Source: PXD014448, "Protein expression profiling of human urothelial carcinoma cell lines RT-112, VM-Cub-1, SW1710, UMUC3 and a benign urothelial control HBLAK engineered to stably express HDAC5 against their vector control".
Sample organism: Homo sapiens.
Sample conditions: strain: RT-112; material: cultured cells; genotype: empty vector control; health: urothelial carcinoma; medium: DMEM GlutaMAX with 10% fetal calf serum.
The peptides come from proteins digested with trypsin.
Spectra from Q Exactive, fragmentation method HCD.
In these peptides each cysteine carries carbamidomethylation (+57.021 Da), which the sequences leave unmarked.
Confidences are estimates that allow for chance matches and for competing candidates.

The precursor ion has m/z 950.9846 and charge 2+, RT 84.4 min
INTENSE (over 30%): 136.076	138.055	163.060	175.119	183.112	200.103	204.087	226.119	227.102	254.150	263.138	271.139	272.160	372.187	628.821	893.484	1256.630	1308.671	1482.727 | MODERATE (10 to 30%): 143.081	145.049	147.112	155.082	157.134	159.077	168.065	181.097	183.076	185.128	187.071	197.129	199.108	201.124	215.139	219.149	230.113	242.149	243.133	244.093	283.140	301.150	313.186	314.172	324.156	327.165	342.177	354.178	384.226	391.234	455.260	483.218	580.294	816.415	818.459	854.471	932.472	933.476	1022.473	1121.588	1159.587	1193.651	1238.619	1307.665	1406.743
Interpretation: LSAFPEPPEDGTLLSEAK (prob. 90%)
Formula: C85H133N19O30
Calculated mass: 1899.9466 Da
Error: +4.2 ppm
Cleavages seen: 8 of 17
Source protein: Centrosomal protein of 131 kDa (CEP131, Q9UPN4)
Protein positions: 511-528
Residues the ladder does not order: L1-S2, P5-E6, P8-E9, G11-A17
Peak labels: 147.112 is y1, 183.112 is b2-H2O, 201.124 is b2, 254.150 is b3-H2O, 272.160 is b3, 324.156 is internal PEP, 580.294 is y11^2, 628.821 is y12^2, 818.459 is y8, 933.476 is y9, 1159.587 is y11, 1238.619 is y12-H2O, 1256.630 is y12, 1482.727 is y14